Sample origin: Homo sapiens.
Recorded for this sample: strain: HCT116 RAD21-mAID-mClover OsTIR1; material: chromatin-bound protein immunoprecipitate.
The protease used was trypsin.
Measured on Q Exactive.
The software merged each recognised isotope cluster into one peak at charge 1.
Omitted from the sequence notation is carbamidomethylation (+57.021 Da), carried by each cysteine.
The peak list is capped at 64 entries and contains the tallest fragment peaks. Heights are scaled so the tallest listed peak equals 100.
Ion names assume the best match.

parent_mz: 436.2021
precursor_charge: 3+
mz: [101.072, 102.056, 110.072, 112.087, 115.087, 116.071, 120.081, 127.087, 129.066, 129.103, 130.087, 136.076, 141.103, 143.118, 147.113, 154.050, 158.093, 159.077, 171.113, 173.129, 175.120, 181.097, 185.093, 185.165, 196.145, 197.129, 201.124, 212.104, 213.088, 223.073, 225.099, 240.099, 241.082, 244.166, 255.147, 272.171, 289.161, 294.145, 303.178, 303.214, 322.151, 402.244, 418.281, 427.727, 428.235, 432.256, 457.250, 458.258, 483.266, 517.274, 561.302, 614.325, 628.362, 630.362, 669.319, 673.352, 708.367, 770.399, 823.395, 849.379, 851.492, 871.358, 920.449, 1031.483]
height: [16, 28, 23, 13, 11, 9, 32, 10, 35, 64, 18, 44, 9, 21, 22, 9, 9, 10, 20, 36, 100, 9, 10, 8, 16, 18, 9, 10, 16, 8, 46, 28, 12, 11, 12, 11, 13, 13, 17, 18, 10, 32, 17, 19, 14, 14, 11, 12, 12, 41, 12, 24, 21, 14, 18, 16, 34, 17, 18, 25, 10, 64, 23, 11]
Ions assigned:
m/z 175.120: y1 +R
m/z 303.214: y2 +K
m/z 432.256: y3 +E
m/z 561.302: y4 +E
m/z 708.367: y5 +F
m/z 823.395: y6 +D
m/z 920.449: y7 +P
m/z 158.093: y1-17
m/z 1031.483: y8-18
m/z 240.099: b2-18
m/z 241.082: b2-17
m/z 102.056: a1
m/z 101.072: imm. Q
m/z 112.087: imm. R-17
m/z 120.081: imm. F
ID: EQEPDFEEKR (firm, 99%)
Modifications: none | Molecular formula: C55H83N15O22 | Bond coverage: 7 of 9 | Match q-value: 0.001 | From protein: Zinc finger CCCH domain-containing protein 18 (ZC3H18, Q86VM9)